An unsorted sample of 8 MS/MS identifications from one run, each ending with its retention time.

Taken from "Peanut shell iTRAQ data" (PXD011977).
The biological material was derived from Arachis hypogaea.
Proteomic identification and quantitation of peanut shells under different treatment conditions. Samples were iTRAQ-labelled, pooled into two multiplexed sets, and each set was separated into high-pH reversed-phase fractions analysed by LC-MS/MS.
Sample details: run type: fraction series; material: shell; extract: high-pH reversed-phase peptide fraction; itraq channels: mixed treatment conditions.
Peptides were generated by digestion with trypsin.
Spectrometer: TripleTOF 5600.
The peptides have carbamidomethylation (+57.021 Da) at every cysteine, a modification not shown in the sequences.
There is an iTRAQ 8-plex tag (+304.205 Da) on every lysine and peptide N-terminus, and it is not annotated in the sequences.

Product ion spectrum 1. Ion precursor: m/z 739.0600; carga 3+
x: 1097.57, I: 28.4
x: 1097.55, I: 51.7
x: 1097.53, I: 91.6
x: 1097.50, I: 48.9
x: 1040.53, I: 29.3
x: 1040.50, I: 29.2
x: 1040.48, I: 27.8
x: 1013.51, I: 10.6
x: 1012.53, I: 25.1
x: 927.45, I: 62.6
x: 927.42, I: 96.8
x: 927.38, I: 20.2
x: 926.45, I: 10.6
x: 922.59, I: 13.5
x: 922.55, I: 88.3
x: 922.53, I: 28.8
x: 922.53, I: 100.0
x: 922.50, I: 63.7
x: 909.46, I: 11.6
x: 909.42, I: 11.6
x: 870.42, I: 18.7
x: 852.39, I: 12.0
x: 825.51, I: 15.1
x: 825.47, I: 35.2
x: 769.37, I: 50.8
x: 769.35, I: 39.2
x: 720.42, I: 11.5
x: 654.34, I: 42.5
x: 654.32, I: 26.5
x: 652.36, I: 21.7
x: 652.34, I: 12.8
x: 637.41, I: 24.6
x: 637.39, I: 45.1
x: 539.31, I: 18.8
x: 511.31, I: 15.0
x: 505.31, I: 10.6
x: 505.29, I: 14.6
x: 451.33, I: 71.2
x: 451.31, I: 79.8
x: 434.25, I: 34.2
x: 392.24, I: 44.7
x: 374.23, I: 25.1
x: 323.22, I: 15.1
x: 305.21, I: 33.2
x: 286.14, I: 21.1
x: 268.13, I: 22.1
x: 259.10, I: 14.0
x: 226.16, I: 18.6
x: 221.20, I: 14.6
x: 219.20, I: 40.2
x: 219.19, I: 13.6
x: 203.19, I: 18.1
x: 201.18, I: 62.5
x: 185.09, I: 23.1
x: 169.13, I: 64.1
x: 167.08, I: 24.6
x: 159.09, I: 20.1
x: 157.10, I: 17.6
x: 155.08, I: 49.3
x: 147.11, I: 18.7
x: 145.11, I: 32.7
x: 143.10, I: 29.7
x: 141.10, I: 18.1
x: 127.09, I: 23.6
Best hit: SFDDTGLGPVPSTWK [99%]
Interpreted peaks:
y1+: 451.33
y1++: 226.16
y2+: 637.39
y4+: 825.47
y5+: 922.53
b1+: 392.24
b2+: 539.31
b3+: 654.34
b4+: 769.37
b5+: 870.42
b6+: 927.42
b7+: 1040.53
b8+: 1097.55
b5-H2O+: 852.39
b6-H2O+: 909.42
a2+: 511.31
int. PST-H2O: 268.13
int. PST: 286.14
imm(W): 159.09
cleaved tag: 305.21
Elution time: 30.0 minutes

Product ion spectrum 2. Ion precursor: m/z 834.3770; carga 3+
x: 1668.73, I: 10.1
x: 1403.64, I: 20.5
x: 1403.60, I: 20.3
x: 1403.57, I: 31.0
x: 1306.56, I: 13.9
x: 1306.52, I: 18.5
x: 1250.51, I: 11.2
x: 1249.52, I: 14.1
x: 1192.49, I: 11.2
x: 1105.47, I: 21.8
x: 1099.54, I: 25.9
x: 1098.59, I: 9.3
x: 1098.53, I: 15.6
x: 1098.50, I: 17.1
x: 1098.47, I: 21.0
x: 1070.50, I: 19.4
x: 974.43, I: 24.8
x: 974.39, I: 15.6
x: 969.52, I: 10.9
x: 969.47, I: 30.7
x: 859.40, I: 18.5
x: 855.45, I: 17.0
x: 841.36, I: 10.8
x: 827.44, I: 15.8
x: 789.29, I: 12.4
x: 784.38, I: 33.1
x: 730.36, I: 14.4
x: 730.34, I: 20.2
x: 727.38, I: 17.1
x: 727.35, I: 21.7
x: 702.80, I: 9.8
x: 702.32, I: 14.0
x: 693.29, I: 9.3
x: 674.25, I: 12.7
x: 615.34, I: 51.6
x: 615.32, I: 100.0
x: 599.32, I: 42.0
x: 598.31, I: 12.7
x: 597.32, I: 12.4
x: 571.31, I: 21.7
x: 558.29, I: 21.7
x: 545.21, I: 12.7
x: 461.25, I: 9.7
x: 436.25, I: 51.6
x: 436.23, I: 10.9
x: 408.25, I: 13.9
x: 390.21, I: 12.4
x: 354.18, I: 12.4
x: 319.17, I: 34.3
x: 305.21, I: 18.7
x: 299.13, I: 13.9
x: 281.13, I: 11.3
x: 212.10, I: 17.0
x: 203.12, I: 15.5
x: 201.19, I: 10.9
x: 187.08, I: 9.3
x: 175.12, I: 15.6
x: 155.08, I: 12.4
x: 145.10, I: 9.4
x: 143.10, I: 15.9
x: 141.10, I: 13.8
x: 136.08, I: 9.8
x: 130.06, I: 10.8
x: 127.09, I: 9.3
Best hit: MYQGAGGEPGGSMDEDGPAAGSR [99%]
Interpreted peaks:
y1+: 175.12
y3+: 319.17
y4+: 390.21
y5+: 461.25
y6+: 558.29
y7+: 615.32
y8+: 730.34
y9+: 859.40
y10+: 974.43
y11+: 1105.47
y12+: 1192.49
y13+: 1249.52
y14+: 1306.52
y15+: 1403.60
b1+: 436.25
b2+: 599.32
b3+: 727.38
b4+: 784.38
b5+: 855.45
b7+: 969.47
b8+: 1098.53
y7-H2O+: 597.32
y7-NH3+: 598.31
y15-H2O++: 693.29
a1+: 408.25
a2+: 571.31
a5+: 827.44
int. PG-CO: 127.09
int. PG: 155.08
int. PGG: 212.10
int. PGGSMD: 545.21
imm(Y): 136.08
Elution time: 11.4 minutes

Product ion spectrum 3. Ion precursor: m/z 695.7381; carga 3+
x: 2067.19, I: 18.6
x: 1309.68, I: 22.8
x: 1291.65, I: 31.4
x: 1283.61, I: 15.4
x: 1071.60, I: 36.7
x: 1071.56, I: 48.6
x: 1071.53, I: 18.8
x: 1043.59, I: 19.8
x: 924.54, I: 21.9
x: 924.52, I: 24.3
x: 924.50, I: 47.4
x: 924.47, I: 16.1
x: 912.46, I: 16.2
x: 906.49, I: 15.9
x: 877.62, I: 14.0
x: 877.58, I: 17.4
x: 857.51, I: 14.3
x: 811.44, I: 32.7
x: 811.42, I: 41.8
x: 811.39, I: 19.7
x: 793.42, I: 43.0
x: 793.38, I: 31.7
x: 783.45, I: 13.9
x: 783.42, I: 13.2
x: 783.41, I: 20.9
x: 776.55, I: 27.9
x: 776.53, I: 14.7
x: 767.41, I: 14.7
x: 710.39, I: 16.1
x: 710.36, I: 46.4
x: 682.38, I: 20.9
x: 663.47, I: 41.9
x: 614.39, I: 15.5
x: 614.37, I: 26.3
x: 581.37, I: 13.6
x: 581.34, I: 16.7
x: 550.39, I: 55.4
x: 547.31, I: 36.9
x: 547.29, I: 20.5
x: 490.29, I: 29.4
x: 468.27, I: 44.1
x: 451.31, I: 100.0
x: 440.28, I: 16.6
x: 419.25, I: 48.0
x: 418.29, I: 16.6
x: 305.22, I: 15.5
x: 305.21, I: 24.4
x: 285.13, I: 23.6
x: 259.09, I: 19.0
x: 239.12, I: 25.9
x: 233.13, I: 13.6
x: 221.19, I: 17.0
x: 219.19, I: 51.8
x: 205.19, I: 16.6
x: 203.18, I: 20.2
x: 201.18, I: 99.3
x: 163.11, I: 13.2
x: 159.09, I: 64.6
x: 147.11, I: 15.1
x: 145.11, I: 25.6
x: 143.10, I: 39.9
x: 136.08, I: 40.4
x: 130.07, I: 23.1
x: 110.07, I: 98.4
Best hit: NAGYTIFHTLIVK [99%]
Interpreted peaks:
y1+: 451.31
y2+: 550.39
y3+: 663.47
y4+: 776.55
y5+: 877.62
y7++: 581.37
b1+: 419.25
b2+: 490.29
b3+: 547.31
b4+: 710.39
b5+: 811.42
b6+: 924.50
b7+: 1071.56
b9+: 1309.68
b5-H2O+: 793.42
b6-H2O+: 906.49
b9-H2O+: 1291.65
a4+: 682.38
a5+: 783.42
int. FH: 285.13
imm(H): 110.07
imm(Y): 136.08
Elution time: 32.7 minutes

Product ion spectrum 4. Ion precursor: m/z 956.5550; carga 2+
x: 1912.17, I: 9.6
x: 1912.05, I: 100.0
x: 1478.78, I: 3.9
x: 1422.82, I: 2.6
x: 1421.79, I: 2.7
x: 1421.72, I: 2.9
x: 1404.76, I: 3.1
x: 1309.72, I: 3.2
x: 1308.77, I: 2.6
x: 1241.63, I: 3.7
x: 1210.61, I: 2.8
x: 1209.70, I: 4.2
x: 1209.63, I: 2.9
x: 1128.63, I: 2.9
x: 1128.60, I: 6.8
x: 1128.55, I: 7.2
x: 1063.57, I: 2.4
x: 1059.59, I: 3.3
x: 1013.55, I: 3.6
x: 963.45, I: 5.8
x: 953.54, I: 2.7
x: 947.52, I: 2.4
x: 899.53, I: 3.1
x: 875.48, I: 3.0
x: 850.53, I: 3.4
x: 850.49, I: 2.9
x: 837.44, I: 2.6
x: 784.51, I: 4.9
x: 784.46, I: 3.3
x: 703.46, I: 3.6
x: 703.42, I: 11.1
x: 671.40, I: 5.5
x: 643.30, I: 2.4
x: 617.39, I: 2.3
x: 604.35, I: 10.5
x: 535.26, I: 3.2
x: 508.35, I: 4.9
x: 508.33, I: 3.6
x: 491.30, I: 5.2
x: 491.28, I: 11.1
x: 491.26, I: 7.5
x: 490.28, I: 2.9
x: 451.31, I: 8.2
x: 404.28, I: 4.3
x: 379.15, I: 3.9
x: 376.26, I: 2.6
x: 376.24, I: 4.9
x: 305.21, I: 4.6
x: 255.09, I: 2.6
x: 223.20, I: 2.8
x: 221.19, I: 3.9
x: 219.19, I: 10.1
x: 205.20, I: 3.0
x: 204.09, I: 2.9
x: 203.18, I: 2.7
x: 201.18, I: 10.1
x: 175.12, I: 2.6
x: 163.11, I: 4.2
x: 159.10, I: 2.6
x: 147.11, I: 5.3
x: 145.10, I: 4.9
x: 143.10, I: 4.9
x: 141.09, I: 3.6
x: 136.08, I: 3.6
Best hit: ADIVFYDIYGK [99%]
Interpreted peaks:
y1+: 451.31
y2+: 508.33
y3+: 671.40
y5+: 899.53
y7+: 1209.63
y9+: 1421.79
b1+: 376.24
b2+: 491.28
b3+: 604.35
b4+: 703.42
b5+: 850.49
b6+: 1013.55
b7+: 1128.60
b9+: 1404.76
y2-NH3+: 491.30
prec-H2O++: 947.52
prec+: 1912.05
Elution time: 40.8 minutes

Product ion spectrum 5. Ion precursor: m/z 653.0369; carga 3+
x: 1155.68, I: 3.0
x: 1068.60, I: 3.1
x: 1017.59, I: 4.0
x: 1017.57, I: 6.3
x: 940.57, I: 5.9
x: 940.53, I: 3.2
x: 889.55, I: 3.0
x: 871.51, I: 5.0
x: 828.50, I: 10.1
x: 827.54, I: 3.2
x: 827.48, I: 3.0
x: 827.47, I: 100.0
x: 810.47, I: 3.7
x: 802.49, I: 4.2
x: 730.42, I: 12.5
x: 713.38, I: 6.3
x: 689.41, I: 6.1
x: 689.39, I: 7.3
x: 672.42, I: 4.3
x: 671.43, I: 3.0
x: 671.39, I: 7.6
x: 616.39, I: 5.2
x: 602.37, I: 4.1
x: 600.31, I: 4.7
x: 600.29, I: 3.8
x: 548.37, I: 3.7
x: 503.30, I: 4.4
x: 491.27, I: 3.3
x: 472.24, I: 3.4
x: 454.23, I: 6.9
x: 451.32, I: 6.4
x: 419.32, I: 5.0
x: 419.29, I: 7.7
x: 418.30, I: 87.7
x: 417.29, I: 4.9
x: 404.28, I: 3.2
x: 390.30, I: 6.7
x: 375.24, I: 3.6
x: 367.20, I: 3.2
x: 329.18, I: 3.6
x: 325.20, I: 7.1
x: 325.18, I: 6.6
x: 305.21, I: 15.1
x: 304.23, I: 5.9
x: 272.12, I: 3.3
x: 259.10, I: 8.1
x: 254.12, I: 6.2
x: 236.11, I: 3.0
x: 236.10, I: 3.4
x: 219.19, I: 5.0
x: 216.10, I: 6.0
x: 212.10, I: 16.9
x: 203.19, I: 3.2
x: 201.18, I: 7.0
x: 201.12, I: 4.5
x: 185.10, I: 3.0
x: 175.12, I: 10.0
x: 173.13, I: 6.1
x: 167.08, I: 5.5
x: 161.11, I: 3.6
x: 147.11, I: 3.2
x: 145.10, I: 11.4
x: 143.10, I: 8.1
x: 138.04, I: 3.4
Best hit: IPSSLSQIPNLQSLR [99%]
Interpreted peaks:
y1+: 175.12
y3+: 375.24
y5+: 616.39
y6+: 730.42
y7+: 827.47
y8+: 940.57
y9+: 1068.60
b1+: 418.30
b3+: 602.37
b4+: 689.41
b5+: 802.49
b7+: 1017.59
y6-NH3+: 713.38
b4-H2O+: 671.39
b6-H2O+: 871.51
a1+: 390.30
int. SL-CO: 173.13
int. SL: 201.12
int. PN: 212.10
int. PSS: 272.12
int. LSQ: 329.18
cleaved tag: 305.21
Elution time: 39.5 minutes

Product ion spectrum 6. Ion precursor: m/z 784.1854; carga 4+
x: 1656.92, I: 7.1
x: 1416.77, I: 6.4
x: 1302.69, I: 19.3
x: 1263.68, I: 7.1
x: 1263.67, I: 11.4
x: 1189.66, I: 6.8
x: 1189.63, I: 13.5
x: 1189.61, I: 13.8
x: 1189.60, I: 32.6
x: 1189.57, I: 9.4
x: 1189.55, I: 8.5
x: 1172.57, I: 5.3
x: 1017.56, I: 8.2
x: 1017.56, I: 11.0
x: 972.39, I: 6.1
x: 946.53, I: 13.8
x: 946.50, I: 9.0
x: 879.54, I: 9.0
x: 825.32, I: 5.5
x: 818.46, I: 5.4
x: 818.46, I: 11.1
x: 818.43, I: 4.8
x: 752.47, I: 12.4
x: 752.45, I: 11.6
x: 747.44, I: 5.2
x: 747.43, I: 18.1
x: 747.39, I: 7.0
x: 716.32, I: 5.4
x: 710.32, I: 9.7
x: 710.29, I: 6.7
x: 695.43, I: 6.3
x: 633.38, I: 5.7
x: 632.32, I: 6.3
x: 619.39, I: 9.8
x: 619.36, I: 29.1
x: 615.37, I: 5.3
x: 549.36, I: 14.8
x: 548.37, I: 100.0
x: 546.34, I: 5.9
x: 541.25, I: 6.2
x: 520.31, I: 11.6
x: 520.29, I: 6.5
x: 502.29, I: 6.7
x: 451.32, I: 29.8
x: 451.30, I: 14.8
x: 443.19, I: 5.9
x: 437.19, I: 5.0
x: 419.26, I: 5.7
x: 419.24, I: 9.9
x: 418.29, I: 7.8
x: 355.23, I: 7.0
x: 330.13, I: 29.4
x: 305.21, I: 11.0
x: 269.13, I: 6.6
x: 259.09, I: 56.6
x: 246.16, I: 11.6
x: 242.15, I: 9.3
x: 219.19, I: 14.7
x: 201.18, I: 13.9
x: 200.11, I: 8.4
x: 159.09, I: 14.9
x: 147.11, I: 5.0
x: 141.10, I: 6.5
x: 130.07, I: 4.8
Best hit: NTVQAQAGDIIQILTPGGGGWGFPK [99%]
Interpreted peaks:
y1+: 451.32
y2+: 548.37
y3+: 695.43
y4+: 752.47
y10+: 1263.68
b1+: 419.26
b2+: 520.31
b4+: 747.43
b5+: 818.46
b6+: 946.53
b7+: 1017.56
b9+: 1189.61
b10+: 1302.69
b13+: 1656.92
b2-H2O+: 502.29
b9-NH3+: 1172.57
int. IIQ: 355.23
imm(W): 159.09
cleaved tag: 305.21
Elution time: 55.0 minutes

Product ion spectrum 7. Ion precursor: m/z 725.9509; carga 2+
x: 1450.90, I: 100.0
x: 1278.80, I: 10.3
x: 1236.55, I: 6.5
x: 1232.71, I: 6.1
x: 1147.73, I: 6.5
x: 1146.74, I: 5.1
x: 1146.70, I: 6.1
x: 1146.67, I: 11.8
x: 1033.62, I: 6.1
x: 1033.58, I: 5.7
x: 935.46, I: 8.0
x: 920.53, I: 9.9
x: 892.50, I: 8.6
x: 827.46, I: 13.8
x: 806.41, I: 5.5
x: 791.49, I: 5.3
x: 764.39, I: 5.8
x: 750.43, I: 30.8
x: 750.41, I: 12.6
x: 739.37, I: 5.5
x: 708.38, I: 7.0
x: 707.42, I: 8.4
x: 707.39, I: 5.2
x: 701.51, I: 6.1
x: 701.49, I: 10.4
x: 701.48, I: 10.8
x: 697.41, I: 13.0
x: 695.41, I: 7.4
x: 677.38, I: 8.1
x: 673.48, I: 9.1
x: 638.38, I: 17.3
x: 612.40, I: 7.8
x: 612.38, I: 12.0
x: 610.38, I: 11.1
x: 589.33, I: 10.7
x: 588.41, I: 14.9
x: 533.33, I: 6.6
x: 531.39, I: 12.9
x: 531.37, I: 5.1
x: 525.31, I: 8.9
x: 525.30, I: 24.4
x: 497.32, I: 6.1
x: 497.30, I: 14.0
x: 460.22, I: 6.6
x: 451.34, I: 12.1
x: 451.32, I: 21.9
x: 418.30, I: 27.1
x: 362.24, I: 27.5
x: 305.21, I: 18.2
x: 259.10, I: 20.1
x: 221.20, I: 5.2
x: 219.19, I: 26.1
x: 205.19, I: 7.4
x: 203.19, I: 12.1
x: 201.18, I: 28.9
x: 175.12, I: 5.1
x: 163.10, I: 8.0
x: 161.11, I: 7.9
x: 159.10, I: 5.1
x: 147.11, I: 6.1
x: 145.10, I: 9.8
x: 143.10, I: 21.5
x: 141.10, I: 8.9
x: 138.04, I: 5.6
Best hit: LLGIPSDK [95%]
Interpreted peaks:
y1+: 451.32
y4+: 750.43
y6+: 920.53
y7+: 1033.62
b1+: 418.30
b3+: 588.41
b4+: 701.49
cleaved tag: 305.21
Elution time: 20.9 minutes

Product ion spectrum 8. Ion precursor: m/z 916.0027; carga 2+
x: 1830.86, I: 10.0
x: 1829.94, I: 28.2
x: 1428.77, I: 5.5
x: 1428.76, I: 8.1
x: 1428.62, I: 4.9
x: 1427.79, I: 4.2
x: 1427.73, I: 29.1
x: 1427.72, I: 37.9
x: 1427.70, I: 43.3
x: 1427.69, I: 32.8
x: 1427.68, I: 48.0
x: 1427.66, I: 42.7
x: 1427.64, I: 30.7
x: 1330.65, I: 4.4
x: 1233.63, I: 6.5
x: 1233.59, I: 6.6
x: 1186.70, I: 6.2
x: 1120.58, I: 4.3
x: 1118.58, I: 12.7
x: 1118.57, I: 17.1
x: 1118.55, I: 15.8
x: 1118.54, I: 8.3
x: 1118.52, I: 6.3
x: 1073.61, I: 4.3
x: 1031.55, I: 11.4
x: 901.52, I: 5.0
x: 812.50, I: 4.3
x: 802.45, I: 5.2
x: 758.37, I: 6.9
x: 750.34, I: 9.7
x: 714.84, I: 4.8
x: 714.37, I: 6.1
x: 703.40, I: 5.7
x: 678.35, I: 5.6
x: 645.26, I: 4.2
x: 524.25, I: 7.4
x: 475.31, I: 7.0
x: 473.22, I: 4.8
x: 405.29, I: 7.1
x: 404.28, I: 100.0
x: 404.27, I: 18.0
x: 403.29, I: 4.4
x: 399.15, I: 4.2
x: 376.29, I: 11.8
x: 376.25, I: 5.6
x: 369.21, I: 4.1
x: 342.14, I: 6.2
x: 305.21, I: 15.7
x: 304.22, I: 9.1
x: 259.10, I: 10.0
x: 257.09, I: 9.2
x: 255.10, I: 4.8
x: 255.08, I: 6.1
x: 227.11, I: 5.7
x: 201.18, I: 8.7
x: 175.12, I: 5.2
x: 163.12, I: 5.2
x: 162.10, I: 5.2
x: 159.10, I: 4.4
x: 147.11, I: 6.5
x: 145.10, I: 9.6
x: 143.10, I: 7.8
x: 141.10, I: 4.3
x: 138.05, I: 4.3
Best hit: VPPDSPLAPEWYR [99%]
Interpreted peaks:
y1+: 175.12
y5+: 750.34
y8+: 1031.55
y9+: 1118.57
y10+: 1233.59
y11+: 1330.65
y12+: 1427.69
b1+: 404.28
a1+: 376.29
Elution time: 29.4 minutes